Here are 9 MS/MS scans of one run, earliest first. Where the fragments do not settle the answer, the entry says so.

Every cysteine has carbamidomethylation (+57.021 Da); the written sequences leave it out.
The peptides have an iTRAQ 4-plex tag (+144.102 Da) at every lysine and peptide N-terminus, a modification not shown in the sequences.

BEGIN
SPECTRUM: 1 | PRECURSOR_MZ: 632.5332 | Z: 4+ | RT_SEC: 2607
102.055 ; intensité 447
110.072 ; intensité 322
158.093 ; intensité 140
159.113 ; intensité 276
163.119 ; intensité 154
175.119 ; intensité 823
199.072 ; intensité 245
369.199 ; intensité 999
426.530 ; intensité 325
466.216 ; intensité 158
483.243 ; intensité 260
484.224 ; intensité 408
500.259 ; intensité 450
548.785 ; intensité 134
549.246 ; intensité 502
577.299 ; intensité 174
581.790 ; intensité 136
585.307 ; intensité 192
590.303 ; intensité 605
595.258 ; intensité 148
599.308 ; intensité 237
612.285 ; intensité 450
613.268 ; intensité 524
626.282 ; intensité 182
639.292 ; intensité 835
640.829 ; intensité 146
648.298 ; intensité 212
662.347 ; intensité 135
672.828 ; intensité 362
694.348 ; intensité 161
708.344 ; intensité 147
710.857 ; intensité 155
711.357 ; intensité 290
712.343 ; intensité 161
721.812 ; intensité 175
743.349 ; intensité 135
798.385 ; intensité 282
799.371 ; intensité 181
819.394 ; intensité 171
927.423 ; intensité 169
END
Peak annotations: 102.055 E immonium, 110.072 H immonium, 158.093 y1-NH3, 175.119 y1, 369.199 y3, 466.216 y4-NH3, 483.243 y4, 500.259 b7-H3PO4++, 548.785 b8-H3PO4++, 549.246 b7++, 595.258 y5-NH3, 599.308 b9-H3PO4++, 612.285 y5, 648.298 b9++, 672.828 b10-H3PO4++, 708.344 b11-H3PO4++, 711.357 y6, 721.812 b10++, 798.385 y7, 927.423 y8
Candidate sequences:
  RNS(ph)RTEEPTM(ox)ASESVENGHR	low
  RNSRT(ph)EEPTM(ox)ASESVENGHR	low
Positional isomers that this scan does not fully resolve.
Source protein: Nuclear receptor coactivator 6 (Ncoa6, Q9JL19)
Position in protein: 2020-2039
Observed mass: 2526.104 Da

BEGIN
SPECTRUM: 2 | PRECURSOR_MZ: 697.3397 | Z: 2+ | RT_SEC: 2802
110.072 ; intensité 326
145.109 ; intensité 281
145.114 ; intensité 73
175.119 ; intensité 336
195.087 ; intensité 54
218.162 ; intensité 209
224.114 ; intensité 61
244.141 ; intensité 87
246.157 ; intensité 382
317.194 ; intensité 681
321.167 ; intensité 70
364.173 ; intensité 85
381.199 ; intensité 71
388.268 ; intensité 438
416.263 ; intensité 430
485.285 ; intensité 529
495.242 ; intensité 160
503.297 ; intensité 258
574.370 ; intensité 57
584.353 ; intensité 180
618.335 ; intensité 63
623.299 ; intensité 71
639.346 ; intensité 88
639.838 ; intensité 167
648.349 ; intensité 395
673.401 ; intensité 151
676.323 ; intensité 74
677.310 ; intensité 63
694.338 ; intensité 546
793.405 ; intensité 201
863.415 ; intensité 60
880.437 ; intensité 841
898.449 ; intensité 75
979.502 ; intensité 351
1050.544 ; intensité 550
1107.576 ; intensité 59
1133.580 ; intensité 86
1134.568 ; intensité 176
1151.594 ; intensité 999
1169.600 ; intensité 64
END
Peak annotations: 110.072 H immonium, 145.109 intact tag, 175.119 y1, 195.087 internal-GH, 218.162 a1, 244.141 y2-H3PO4, 246.157 b1, 317.194 b2, 381.199 y3-H3PO4, 388.268 a3, 416.263 b3, 485.285 b4-H2O, 495.242 y5-H3PO4, 503.297 b4, 584.353 b5-H2O, 623.299 y6-H3PO4, 648.349 precursor-H3PO4++, 673.401 b6, 694.338 y7-H3PO4, 793.405 y8-H3PO4, 880.437 y9-H3PO4, 979.502 y10-H3PO4, 1050.544 y11-H3PO4
Candidate sequences:
  TAVSVAQGGHS(ph)R	high
Monoisotopic mass: 1392.6633 Da
Matched intensity: 76%
Source protein: Pre-B-cell leukemia transcription factor 2 (Pbx2, O35984)
Position in protein: 320-331
Observed mass: 1392.665 Da
Residues whose order the peaks leave open: V5-A6, Q7-S11

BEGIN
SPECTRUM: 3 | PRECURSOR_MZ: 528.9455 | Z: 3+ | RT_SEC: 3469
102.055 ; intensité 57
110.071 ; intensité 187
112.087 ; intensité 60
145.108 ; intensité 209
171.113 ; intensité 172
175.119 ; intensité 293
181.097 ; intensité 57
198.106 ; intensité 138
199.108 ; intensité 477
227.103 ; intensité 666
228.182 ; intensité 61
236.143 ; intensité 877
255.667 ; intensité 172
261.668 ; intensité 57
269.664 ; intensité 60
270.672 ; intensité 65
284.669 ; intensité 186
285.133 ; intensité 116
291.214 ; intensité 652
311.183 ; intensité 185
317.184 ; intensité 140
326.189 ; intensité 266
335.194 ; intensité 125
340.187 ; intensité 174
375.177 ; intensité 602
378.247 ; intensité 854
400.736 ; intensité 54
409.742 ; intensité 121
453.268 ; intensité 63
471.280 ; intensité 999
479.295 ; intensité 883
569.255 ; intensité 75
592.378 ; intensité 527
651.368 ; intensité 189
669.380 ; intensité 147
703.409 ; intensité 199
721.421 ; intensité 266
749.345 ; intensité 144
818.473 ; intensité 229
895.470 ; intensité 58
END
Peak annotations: 102.055 E immonium, 112.087 R-NH3 immonium, 145.108 intact tag, 171.113 internal-PT-CO, 181.097 internal-PT-H2O, 199.108 internal-PT, 227.103 internal-PE, 236.143 b3-H3PO4++, 284.669 b4-H3PO4++, 285.133 b3++, 291.214 y1, 335.194 b5-H3PO4++, 340.187 internal-PEL, 375.177 b5-H2O++, 378.247 y2, 400.736 y6-H2O++, 409.742 y6++, 471.280 b3-H3PO4, 479.295 y3, 569.255 b3, 592.378 y4, 669.380 b5-H3PO4, 703.409 y5-H2O, 721.421 y5, 749.345 b5-H2O, 818.473 y6, 895.470 b7-H3PO4
Candidate sequences:
  RST(ph)PTPELTSK	medium
  RS(ph)TPTPELTSK	very low
Positional isomers that this scan does not fully resolve.
Source protein: SH3-containing GRB2-like protein 3-interacting protein 1 (Sgip1, Q8VD37)
Position in protein: 178-188
Observed mass: 1583.815 Da

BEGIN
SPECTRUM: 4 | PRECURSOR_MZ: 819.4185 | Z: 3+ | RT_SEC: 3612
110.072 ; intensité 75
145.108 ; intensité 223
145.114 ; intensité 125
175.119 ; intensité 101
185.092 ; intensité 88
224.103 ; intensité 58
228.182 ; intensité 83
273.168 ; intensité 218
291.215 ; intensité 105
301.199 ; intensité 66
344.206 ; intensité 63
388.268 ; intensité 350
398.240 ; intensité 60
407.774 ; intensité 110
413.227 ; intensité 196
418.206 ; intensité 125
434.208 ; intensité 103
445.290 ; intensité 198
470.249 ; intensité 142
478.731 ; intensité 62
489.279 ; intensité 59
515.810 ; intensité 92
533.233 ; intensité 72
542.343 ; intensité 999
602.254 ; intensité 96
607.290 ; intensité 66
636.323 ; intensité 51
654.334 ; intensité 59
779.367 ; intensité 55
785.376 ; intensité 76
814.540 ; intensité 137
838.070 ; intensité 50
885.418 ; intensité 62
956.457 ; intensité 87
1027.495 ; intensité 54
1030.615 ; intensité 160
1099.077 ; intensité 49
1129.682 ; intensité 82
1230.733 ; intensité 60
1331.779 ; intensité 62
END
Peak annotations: 145.108 intact tag, 185.092 internal-PS, 273.168 b1, 291.215 y1, 344.206 b2, 388.268 y2, 407.774 y5++, 413.227 b3-H3PO4, 445.290 y3, 470.249 b4-H3PO4, 489.279 internal-SEK, 515.810 y7++, 542.343 y4, 654.334 b6-H3PO4, 814.540 y5, 885.418 b9-H3PO4, 956.457 b10-H3PO4, 1027.495 b11-H3PO4, 1030.615 y7, 1129.682 y8, 1230.733 y9, 1331.779 y10
Candidate sequences:
  QAS(ph)GPSSSGAATTVSEKPGPK	fairly high
Monoisotopic mass: 2455.2321 Da
Matched intensity: 72%
Observed mass: 2455.234 Da
Residues whose order the peaks leave open: S3-A11, S15-E16

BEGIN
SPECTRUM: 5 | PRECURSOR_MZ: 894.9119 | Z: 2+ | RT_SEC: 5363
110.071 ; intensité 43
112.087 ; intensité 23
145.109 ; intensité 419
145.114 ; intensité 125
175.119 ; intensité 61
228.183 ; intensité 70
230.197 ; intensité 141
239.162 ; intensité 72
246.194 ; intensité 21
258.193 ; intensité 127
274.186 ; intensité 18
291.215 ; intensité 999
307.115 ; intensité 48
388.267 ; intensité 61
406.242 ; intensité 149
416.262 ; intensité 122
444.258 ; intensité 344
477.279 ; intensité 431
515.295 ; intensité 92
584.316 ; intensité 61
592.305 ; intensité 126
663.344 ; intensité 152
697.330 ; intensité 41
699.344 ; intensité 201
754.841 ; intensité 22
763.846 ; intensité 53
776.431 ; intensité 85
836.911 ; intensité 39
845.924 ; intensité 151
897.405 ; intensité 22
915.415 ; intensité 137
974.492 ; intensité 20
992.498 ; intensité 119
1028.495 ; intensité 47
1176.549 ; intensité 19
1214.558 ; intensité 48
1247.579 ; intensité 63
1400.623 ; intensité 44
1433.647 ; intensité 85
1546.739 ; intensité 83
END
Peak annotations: 145.109 intact tag, 230.197 a1, 258.193 b1, 274.186 y1-NH3, 291.215 y1, 406.242 y2, 416.262 a3, 444.258 b3, 477.279 y3, 515.295 b4, 584.316 b5-H3PO4, 592.305 y4, 663.344 y5, 699.344 b6-H3PO4, 776.431 y6, 845.924 precursor-H3PO4++, 915.415 b8-H3PO4, 974.492 y8-H2O, 992.498 y8, 1028.495 b9-H3PO4, 1176.549 y10-H3PO4, 1214.558 b11-H3PO4, 1247.579 y11-H3PO4, 1400.623 b13-H3PO4, 1433.647 y13-H3PO4
Candidate sequences:
  LGEAS(ph)DSELADADK	high
Monoisotopic mass: 1787.8070 Da
Matched intensity: 84%
Source protein: Centrosomal protein of 170 kDa (Cep170, Q6A065)
Position in protein: 1098-1111
Observed mass: 1787.809 Da
Residues whose order the peaks leave open: G2-E3, S5-D6, S7-E8

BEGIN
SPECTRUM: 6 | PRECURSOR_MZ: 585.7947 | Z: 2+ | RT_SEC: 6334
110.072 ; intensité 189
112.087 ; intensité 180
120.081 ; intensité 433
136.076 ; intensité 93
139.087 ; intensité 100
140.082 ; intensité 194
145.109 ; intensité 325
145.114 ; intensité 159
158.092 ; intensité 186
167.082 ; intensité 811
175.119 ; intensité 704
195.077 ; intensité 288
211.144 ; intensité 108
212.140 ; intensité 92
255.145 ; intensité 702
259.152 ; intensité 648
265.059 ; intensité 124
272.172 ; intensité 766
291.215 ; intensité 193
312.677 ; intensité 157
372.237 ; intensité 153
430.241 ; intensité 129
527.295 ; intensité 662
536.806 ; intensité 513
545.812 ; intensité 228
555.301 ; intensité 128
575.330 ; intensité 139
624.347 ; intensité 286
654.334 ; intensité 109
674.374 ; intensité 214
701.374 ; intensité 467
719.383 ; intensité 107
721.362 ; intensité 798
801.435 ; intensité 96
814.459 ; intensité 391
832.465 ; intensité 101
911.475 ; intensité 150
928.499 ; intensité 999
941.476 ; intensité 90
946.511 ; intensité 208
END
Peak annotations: 112.087 R-NH3 immonium, 120.081 F immonium, 145.109 intact tag, 158.092 y1-NH3, 175.119 y1, 255.145 y2-NH3, 259.152 b1, 272.172 y2, 372.237 b2, 536.806 precursor-H3PO4++, 555.301 b5-H3PO4, 575.330 y5, 701.374 y7-H3PO4, 801.435 b7-H3PO4, 814.459 y8-H3PO4
Candidate sequences:
  NIGS(ph)GFVPR	high
Monoisotopic mass: 1169.5716 Da
Matched intensity: 47%
Source protein: Mitogen-activated protein kinase kinase kinase 8 (Map3k8, Q07174)
Position in protein: 138-146
Observed mass: 1169.575 Da
Residues whose order the peaks leave open: G3-S4, G5-V7

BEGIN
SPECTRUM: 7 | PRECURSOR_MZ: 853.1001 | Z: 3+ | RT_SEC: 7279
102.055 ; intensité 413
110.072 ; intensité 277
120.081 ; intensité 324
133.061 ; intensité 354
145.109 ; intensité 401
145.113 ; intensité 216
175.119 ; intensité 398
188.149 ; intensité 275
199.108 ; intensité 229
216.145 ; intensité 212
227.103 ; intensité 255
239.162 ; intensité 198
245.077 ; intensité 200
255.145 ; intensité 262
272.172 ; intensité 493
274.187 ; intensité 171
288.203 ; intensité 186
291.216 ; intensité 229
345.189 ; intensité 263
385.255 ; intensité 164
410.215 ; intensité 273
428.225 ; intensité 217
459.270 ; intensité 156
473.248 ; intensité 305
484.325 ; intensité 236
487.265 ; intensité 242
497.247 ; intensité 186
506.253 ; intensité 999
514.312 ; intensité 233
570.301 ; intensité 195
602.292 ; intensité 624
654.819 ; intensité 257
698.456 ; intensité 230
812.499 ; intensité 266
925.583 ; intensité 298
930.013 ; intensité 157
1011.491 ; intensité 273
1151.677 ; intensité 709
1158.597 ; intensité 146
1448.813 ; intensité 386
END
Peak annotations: 102.055 E immonium, 145.109 intact tag, 175.119 y1, 188.149 a1, 199.108 internal-EP-CO, 216.145 b1, 227.103 internal-EP, 255.145 y2-NH3, 272.172 y2, 345.189 b2, 385.255 y3, 428.225 b6++, 473.248 b3, 484.325 y4, 506.253 b8-H3PO4++, 602.292 b4, 654.819 b11-H3PO4++, 698.456 y6, 812.499 y7, 925.583 y8, 1011.491 b8-H3PO4, 1151.677 y10, 1448.813 y13
Candidate sequences:
  AEQEPRSS(ph)PAEPELNTIVIPR	fairly high
  AEQEPRS(ph)SPAEPELNTIVIPR	very low
Positional isomers that this scan does not fully resolve.
Monoisotopic mass: 2556.2707 Da
Matched intensity: 69%
Source protein: Sentrin-specific protease 6 (Senp6, Q6P7W0)
Position in protein: 402-422
Observed mass: 2556.278 Da
Residues whose order the peaks leave open: P5-R6, S7-S8, P9-E11, P12-E13, T16-I17

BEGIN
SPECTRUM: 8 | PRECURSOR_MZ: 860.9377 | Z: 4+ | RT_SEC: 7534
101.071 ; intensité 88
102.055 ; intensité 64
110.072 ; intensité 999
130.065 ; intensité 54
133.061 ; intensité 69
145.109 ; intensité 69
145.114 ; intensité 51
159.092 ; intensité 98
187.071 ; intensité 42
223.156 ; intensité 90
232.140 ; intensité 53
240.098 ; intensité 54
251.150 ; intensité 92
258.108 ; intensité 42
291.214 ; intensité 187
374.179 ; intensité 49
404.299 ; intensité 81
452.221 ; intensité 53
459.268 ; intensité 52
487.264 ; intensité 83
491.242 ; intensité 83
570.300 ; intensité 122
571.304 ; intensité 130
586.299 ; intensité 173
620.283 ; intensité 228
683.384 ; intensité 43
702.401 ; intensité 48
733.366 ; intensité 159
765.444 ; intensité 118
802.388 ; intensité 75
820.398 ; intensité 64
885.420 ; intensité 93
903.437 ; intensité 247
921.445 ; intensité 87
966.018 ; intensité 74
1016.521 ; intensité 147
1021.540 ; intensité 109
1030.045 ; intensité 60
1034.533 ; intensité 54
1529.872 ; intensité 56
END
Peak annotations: 101.071 Q immonium, 102.055 E immonium, 110.072 H immonium, 145.109 intact tag, 223.156 internal-LH-CO, 232.140 b1, 240.098 internal-QE-H2O, 251.150 internal-LH, 258.108 internal-QE, 291.214 y1, 404.299 y2, 491.242 b3, 586.299 b9++, 620.283 b4, 733.366 b5, 765.444 y13-H3PO4++, 802.388 b6-H2O, 820.398 b6, 903.437 b7-H2O, 921.445 b7, 966.018 y17-H3PO4++, 1016.521 b8-H2O, 1030.045 y18-H3PO4++, 1034.533 b8, 1529.872 y13-H3PO4
Candidate sequences:
  SMQELSTLHIQGSEQPS(ph)LTTSRSSLNLK	very low
  SMQELSTLHIQGSEQPSLTTSRSS(ph)LNLK	very low
  SMQELSTLHIQGSEQPSLTTSRS(ph)SLNLK	very low
  SMQELSTLHIQGSEQPSLTTS(ph)RSSLNLK	very low
Positional isomers that this scan does not fully resolve.
Observed mass: 3439.722 Da

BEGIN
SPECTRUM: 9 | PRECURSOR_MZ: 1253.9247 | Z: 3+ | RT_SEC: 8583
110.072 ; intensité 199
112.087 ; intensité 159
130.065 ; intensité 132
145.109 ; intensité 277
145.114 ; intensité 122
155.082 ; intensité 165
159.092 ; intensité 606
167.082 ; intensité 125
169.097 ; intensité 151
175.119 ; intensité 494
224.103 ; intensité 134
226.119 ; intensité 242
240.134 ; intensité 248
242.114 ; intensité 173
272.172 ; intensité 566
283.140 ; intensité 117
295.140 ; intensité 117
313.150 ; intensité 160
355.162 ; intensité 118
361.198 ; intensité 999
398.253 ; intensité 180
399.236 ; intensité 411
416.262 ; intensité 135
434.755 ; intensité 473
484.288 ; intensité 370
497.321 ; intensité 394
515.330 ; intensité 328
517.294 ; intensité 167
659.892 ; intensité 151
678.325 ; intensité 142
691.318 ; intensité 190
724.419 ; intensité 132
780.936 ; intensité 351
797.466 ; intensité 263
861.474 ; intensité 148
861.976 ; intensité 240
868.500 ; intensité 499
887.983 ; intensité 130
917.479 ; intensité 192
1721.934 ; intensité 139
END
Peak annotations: 112.087 R-NH3 immonium, 145.109 intact tag, 159.092 W immonium, 175.119 y1, 361.198 y2, 691.318 y5, 780.936 b9++, 887.983 b11++, 917.479 y7
Candidate sequences:
  ELQKKEEENVDS(ph)DDEGELQDLLSQDWR	low
Observed mass: 3758.752 Da

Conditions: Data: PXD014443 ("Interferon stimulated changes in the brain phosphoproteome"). The biological source of the sample is Mus musculus. The study asks how type I interferon (IFN-α) changes protein phosphorylation in the brain. Primary mouse microglia and astrocytes were treated with IFN-α for 0, 5, 15 and 30 min, and cerebella of transgenic GIFN39 mice with brain-targeted IFN-α production were compared with wild-type mice. Conditions were multiplexed with isobaric labels, and peptides were split into phospho-enriched and non-phosphorylated populations with HILIC fractionation. Sample details: material: primary astrocytes; extract: singly phosphorylated peptides; fraction: 2. The sample was digested using trypsin. The measurements were made on Q Exactive.